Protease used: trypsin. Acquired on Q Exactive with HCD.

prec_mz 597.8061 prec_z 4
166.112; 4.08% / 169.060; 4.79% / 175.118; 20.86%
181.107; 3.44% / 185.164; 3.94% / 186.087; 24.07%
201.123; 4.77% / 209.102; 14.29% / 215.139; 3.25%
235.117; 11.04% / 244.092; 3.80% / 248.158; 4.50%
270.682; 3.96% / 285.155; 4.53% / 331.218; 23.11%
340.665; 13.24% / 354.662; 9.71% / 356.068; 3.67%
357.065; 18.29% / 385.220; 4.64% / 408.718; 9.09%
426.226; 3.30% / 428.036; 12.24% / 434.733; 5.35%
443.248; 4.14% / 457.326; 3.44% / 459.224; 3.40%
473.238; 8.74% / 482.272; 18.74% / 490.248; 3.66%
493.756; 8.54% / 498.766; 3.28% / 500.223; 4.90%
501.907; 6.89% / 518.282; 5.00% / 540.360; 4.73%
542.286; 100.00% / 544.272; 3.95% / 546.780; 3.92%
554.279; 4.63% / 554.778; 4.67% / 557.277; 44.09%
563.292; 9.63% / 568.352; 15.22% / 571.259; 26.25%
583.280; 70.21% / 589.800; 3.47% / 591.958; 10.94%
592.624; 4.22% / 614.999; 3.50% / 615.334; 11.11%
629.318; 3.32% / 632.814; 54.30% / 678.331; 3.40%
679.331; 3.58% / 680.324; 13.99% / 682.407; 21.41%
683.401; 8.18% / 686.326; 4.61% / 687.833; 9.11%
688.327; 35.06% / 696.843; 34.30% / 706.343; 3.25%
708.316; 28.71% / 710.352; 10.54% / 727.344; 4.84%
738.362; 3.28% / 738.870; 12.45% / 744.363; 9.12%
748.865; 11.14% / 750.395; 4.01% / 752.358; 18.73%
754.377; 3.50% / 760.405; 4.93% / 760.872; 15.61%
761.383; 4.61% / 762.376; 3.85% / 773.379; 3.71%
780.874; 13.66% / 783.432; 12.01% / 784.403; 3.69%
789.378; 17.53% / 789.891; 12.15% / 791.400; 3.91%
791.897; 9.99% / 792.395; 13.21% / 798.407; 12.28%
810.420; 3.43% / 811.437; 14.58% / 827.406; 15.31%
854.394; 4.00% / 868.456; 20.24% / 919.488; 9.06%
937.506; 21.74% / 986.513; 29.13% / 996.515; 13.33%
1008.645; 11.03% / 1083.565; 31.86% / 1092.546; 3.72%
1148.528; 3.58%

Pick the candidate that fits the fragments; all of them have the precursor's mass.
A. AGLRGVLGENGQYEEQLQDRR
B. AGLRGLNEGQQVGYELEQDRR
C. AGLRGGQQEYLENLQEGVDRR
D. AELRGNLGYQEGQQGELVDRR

B, peptide AGLRGLNEGQQVGYELEQDRR. The counts of b and y ions that match are 3 for A, 17 for B, 3 for C and 5 for D.

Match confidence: 0.99
Fragment matches: y2^2 (166.112) | y1 (175.118) | internal GQ (186.087) | y5^3 (235.117) | internal NE (244.092) | internal GLN (285.155) | y2 (331.218) | y6^2 (408.718) | b9^2 (434.733) | y7^2 (473.238) | b10-NH3^2 (490.248) | b10^2 (498.766) | a6 (540.360) | b11-NH3^2 (554.279) | b11-NH3^2 M+1 (554.778) | y4-NH3 (557.277) | b6 (568.352) | y9^2 (583.280) | y10^2 (632.814) | y11-H2O^2 (687.833) | y11-NH3^2 (688.327) | y11^2 (696.843) | y12-NH3^2 (752.358) | y12^2 (760.872) | y13-NH3^2 (780.874) | y13^2 (789.378) | b8 (811.437) | b9 (868.456) | b10 (996.515) | y9-NH3 (1148.528)
Likely also present: HATNFHPPELETLER (3+), giving b2 (209.102) | b5 (571.259) | b6 (708.316) | y8 (986.513) | y9 (1083.565)